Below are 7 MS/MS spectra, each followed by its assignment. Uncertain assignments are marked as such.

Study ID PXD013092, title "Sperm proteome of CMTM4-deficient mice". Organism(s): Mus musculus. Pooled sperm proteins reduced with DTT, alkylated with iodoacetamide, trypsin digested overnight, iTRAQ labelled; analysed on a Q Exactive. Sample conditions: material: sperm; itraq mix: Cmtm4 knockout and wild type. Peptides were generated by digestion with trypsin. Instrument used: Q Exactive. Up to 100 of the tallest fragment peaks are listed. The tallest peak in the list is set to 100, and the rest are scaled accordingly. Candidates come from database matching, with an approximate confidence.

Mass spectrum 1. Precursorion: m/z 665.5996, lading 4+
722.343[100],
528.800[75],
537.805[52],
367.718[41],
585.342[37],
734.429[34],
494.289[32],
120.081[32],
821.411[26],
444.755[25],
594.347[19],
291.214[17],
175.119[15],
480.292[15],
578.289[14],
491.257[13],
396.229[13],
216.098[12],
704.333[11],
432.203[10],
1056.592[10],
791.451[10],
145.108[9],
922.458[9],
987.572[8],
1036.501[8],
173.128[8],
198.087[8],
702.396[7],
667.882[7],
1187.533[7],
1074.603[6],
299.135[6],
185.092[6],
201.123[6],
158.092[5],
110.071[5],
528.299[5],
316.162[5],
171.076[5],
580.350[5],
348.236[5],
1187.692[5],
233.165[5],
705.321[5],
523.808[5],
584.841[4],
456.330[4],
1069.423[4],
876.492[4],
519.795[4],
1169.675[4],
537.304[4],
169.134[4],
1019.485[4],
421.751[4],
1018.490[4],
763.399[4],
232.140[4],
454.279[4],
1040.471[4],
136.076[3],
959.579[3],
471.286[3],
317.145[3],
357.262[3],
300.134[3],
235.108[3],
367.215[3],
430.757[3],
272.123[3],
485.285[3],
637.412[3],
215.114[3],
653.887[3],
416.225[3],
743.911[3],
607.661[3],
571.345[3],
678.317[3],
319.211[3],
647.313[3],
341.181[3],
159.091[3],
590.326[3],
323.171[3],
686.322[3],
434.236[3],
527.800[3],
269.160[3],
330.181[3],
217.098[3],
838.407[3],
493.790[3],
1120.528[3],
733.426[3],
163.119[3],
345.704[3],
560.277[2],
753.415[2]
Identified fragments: y1 +R (175.12), y2 +G (232.14), y4 +TT (434.24), y5 +G (491.26), y6 +S (578.29), y8 +GS (722.34), y9 +V (821.41), y10 +T (922.46), y11 +N (1036.50), b4 (734.43), b4++ (367.72), b5 +G (791.45), b5++ (396.23), b6++ +P (444.76), b7 +V (987.57), b7++ (494.29), b8 +S (1074.60), b8++ (537.81), b9 +L (1187.69), b9++ (594.35), b10++ +F (667.88), y1-NH3 (158.09), y2-NH3 (215.11), y3-NH3 (316.16), y4-H2O (416.23), y6-H2O (560.28), y7-H2O (647.31), y8-H2O (704.33), y8-NH3 (705.32), y11-H2O (1018.49), y12-NH3 (1120.53), b7-H2O++ (485.29), b8-H2O (1056.59), b8-H2O++ (528.80), b9-H2O (1169.68), b9-H2O++ (585.34), b11-H2O++ (702.40), b12-NH3++ (753.42), a7 (959.58), internal SL-CO (173.13), internal TN-H2O (198.09), internal SL (201.12), internal TN (216.10), internal FS-H2O (217.10), internal FS (235.11), internal TTN-H2O (299.14), internal TTN (317.15), internal GPVS (341.18), imm. F (120.08), whole tag (145.11), y11-H2O M+1 (1019.49)
Likeliest peptide: [iTRAQ4plex]-K[iTRAQ4plex]TTN[Deamidated]GPVSLFSTTNTVGSSGTTGR
ID confidence: 95%
Other contenders: n/a
Error: -0.4 ppm; Protein: Protein MENT (Ment, Q569E4); Residues: 124-147; Taxon: Mus musculus; Residues whose order the peaks leave open: K1-N4, S11-T13, G17-S18

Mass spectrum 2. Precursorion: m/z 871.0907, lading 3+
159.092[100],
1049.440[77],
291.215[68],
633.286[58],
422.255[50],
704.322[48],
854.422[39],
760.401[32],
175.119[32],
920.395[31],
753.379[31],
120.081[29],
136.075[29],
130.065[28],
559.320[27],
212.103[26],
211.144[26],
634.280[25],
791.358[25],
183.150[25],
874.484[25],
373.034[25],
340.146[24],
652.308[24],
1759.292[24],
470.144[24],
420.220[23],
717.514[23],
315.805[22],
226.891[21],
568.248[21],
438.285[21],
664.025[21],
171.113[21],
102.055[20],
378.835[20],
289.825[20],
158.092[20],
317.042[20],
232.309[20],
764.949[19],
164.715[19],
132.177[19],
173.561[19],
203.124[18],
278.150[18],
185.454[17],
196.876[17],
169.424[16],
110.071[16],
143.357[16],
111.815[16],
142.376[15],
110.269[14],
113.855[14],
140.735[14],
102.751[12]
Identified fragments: y1 +K[iTRAQ4plex] (291.22), y2 +M (422.26), y5 +EAM (753.38), y6 +T (854.42), b4 (633.29), b5 +A (704.32), b6 +S (791.36), b7 +E (920.40), b8 +E (1049.44), imm. E (102.06), imm. W (159.09)
Likeliest peptide: [iTRAQ4plex]-ETEEASEEWLPTPITEAMMK[iTRAQ4plex] selected as M+1
ID confidence: 90%
Other contenders: n/a
Protein: Leucine-rich repeat-containing protein 23 (Lrrc23, O35125); Residues: 32-51; Taxon: Mus musculus; Residues whose order the peaks leave open: E1-E4, W9-I14, E16-M18

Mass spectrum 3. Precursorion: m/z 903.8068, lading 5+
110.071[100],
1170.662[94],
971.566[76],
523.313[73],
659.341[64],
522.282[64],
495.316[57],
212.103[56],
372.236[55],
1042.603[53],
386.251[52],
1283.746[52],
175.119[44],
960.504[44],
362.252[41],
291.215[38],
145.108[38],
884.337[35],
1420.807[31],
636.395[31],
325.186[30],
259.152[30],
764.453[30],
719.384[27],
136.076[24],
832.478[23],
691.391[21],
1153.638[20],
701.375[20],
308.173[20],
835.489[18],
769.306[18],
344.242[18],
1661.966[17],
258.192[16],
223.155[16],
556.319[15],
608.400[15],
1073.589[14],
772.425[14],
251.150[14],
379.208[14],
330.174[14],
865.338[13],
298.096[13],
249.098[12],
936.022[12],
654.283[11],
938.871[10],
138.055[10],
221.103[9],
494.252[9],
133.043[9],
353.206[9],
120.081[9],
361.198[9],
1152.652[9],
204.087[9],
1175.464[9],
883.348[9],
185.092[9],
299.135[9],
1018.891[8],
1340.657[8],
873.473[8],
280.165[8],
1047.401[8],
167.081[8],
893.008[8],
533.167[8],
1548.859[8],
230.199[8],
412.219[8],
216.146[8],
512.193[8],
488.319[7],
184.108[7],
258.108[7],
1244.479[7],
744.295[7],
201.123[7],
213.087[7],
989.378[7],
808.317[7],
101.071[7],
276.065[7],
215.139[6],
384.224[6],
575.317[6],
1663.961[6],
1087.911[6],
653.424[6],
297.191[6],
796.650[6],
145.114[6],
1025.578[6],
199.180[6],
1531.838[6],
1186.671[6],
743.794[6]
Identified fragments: y1 +K[iTRAQ4plex] (291.22), y2 +A (362.25), y3 +C[Carbamidomethyl] (522.28), y4 +H (659.34), y4++ (330.17), y5 +I (772.43), y6 +T (873.47), y7 +S (960.50), y8 +I (1073.59), y9 +L (1186.67), b1 +[iTRAQ4plex]-Y (308.17), b2 +W (494.25), b3 +C[Carbamidomethyl] (654.28), b4 +N[Deamidated] (769.31), b5 +D (884.34), b6 +Y (1047.40), b7 +Q (1175.46), b10++ +SHS (743.79), b11++ +E (808.32), b12++ +N (865.34), b13++ +F (938.87), b14++ +C[Carbamidomethyl] (1018.89), b17+++ +HVD (796.65), y2-H2O (344.24), b8-H2O (1244.48), internal SPN (299.14), internal PNL (325.19), internal LSPN (412.22), internal C[Carbamidomethyl]HVD (512.19), internal DC[Carbamidomethyl]QE (533.17), imm. Q (101.07), imm. H (110.07), imm. F (120.08), imm. C(cam) (133.04), imm. Y (136.08), whole tag (145.11), b10++ M+1 (744.30)
Likeliest peptide: [iTRAQ4plex]-YWC[Carbamidomethyl]N[Deamidated]DYQSHSENFC[Carbamidomethyl]HVDC[Carbamidomethyl]QELLSPNLISTIHC[Carbamidomethyl]AK[iTRAQ4plex]
ID confidence: 99%
Other contenders: n/a
Error: -2.0 ppm; Protein: Lysozyme-like protein 6 (Lyzl6, Q9DA11); Residues: 81-114; Taxon: Mus musculus; Residues whose order the peaks leave open: S8-S10, H15-D17, C18-N25

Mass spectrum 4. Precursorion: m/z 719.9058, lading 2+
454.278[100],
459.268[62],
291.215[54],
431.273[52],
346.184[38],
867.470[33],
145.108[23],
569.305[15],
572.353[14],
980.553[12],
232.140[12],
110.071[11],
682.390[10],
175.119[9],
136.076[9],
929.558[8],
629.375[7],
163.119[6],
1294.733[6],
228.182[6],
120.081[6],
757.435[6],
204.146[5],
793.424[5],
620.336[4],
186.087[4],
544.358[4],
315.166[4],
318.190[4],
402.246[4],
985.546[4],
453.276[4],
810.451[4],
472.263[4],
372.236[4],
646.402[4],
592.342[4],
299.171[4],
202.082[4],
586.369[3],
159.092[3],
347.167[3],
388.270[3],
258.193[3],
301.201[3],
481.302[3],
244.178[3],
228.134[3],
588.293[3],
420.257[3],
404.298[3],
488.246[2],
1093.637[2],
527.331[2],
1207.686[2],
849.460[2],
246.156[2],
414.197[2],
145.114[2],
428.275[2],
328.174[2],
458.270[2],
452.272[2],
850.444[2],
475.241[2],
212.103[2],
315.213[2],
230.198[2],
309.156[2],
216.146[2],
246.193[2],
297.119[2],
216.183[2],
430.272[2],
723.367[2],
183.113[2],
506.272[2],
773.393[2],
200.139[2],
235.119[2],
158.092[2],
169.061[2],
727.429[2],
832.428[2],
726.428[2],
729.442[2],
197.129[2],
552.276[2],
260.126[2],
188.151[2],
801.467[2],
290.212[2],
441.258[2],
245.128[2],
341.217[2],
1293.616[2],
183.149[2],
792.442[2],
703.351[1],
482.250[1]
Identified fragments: y1 +K[iTRAQ4plex] (291.22), y2 +Y (454.28), y3 +D (569.31), y4 +L (682.39), y5 +Q (810.45), y6 +G (867.47), y7 +I (980.55), y8 +L (1093.64), y9 +N (1207.69), b1 +[iTRAQ4plex]-S (232.14), b2 +N (346.18), b3 +L (459.27), b4 +I (572.35), b5 +G (629.38), b6 +Q (757.44), b8 +LD (985.55), y3-NH3 (552.28), y5-H2O (792.44), y5-NH3 (793.42), y6-H2O (849.46), y6-NH3 (850.44), b2-H2O (328.17), b3-H2O (441.26), a1 (204.15), a2 (318.19), a3 (431.27), a4 (544.36), a6 (729.44), internal GQ-CO (158.09), internal GQ (186.09), internal NL-CO (200.14), internal NL (228.13), internal IGQ (299.17), internal NLI (341.22), internal GQLD (414.20), imm. Y (136.08), whole tag (145.11)
Likeliest peptide: [iTRAQ4plex]-SNLIGQLDYK[iTRAQ4plex]
ID confidence: 90%
Other contenders: n/a
Error: -7.0 ppm; Protein: Trifunctional enzyme subunit alpha, mitochondrial (Hadha, Q8BMS1); Residues: 427-436; Taxon: Mus musculus; Residues whose order the peaks leave open: none

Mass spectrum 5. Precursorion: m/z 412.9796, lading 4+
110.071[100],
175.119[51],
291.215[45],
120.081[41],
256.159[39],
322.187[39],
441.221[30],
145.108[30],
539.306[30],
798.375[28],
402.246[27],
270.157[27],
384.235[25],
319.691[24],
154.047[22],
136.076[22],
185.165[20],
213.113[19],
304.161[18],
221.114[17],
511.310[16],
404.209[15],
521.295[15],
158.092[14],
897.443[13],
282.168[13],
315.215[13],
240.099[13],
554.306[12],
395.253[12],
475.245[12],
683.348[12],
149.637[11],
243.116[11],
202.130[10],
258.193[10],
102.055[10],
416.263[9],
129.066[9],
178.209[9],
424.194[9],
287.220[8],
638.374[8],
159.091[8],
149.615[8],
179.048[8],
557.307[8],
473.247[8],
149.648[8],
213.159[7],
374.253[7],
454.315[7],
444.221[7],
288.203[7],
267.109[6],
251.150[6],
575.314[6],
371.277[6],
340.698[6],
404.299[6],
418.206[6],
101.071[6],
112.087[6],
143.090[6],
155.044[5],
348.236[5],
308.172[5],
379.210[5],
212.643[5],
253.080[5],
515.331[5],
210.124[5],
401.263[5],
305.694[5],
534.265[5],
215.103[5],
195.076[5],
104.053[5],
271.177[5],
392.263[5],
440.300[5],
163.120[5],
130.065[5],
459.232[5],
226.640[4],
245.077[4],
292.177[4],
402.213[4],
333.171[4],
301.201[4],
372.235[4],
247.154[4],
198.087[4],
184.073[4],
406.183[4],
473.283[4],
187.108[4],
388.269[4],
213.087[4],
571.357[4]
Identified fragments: y1 +R (175.12), y2 +E (304.16), y3 +H (441.22), y3++ (221.11), y4 +I (554.31), y5 +E (683.35), y6 +D (798.38), y7 +V (897.44), b1 +[iTRAQ4plex]-G (202.13), b2 +I (315.22), b3 +S (402.25), b4 +H (539.31), b4++ (270.16), b5 +V (638.37), b5++ (319.69), y1-NH3 (158.09), y3-NH3 (424.19), y5-H2O++ (333.17), b3-H2O (384.24), b4-H2O (521.30), a2 (287.22), a3 (374.25), a4 (511.31), internal VI-CO (185.17), internal VD-CO (187.11), internal VI (213.16), internal VD (215.10), internal DE (245.08), internal IH (251.15), internal HE (267.11), imm. E (102.06), imm. H (110.07), imm. R-NH3 (112.09), whole tag (145.11)
Likeliest peptide: [iTRAQ4plex]-GISHVIVDEIHER selected as M+1
ID confidence: 99%
Other contenders: n/a
Protein: ATP-dependent RNA helicase A (Dhx9, O70133); Residues: 506-518; Taxon: Mus musculus; Residues whose order the peaks leave open: none

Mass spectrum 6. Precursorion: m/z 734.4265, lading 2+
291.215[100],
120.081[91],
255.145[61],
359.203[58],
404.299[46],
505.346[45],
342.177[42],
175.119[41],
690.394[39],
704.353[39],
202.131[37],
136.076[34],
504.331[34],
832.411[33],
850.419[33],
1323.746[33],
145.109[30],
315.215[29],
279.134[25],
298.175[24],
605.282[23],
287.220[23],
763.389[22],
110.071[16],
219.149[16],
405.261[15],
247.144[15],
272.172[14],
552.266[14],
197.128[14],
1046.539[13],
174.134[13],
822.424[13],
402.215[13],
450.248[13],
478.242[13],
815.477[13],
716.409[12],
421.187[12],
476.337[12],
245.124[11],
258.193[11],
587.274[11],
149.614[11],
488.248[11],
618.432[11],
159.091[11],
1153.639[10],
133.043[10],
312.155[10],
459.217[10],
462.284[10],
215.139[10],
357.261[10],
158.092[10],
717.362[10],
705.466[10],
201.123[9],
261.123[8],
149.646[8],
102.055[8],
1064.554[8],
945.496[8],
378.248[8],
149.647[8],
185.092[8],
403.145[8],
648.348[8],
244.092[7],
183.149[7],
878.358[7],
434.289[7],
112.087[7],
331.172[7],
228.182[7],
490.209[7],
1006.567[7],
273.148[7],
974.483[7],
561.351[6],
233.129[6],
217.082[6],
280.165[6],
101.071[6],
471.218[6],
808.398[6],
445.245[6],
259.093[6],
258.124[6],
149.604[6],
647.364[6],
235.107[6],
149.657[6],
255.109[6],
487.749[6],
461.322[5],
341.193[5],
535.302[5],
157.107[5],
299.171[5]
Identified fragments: y1 +K[iTRAQ4plex] (291.22), y2 +L (404.30), y3 +T (505.35), y4 +I (618.43), y5 +S (705.47), y8 +N[Ammonia-loss]GF (1006.57), y9 +F (1153.64), b1 +[iTRAQ4plex]-G (202.13), b2 +I (315.22), b3 +F (462.28), b6 +N[Ammonia-loss]GF (763.39), b7 +S (850.42), b9 +IT (1064.55), b7-H2O (832.41), b8-H2O (945.50), b9-H2O (1046.54), a1 (174.13), a2 (287.22), a3 (434.29), a7 (822.42), imm. F (120.08), whole tag (145.11)
Likeliest peptide: [iTRAQ4plex]-GIFN[Ammonia-loss]GFSITLK[iTRAQ4plex]
ID confidence: 70%
Other contenders: something else [30%]

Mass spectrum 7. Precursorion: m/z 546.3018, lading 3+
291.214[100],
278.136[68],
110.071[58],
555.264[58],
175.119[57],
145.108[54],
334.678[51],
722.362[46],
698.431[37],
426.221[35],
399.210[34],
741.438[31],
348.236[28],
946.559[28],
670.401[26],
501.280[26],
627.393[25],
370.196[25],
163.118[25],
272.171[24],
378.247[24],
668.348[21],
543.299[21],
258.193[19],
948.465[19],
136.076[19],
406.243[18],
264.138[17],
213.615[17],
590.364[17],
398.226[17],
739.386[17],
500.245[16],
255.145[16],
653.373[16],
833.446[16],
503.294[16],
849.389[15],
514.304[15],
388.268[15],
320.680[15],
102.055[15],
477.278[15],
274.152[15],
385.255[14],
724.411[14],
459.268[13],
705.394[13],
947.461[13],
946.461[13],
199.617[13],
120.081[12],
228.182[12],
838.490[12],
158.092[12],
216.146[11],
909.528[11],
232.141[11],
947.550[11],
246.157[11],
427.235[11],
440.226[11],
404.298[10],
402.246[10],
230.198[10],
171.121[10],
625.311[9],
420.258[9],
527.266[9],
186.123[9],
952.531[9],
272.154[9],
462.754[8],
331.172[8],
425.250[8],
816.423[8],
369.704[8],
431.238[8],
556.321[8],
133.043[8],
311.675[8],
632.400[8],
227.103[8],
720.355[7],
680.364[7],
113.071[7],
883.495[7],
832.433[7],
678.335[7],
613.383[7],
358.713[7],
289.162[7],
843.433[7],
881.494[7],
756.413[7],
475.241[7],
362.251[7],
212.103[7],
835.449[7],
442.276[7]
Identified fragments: y1 +K[iTRAQ4plex] (291.21), y2 +D (406.24), y3 +H (543.30), y3++ (272.15), y4 +H (680.36), b1 +[iTRAQ4plex]-E (274.15), b3 +PE (500.25), b6 +PFV (843.43), a1 (246.16), imm. E (102.06), imm. H (110.07), imm. F (120.08), whole tag (145.11)
Likeliest peptide: [iTRAQ4plex]-EPEPFVLHHDK[iTRAQ4plex] selected as M+1
ID confidence: 55%
Other contenders: something else [45%]